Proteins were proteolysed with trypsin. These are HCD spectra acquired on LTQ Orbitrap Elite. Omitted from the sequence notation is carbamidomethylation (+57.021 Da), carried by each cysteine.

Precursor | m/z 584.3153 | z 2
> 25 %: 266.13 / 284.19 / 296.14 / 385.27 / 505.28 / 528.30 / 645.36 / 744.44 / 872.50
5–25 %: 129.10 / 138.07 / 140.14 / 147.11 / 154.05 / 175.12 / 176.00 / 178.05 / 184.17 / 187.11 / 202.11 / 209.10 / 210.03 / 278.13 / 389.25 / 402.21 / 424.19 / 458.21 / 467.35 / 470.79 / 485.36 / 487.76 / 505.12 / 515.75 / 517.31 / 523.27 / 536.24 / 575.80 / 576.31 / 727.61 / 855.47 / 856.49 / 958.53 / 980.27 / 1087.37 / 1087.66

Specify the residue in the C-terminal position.
Arginine, symbol R.

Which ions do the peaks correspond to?
872.50	y7
505.28	y8²⁺
744.44	y6
296.14	b3
645.36	y5
266.13	internal HQ
424.19	b4
278.13	b3-H2O
576.31	prec-NH3²⁺ iso1
175.12	y1
523.27	b5
575.80	prec-NH3²⁺
517.31	y4
209.10	internal AH
855.47	y7-NH3
389.25	y3

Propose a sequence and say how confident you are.
SAHQVQQTLR, probability 99%

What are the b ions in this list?
b3, b4 and b5.

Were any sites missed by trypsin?
The peptide contains none.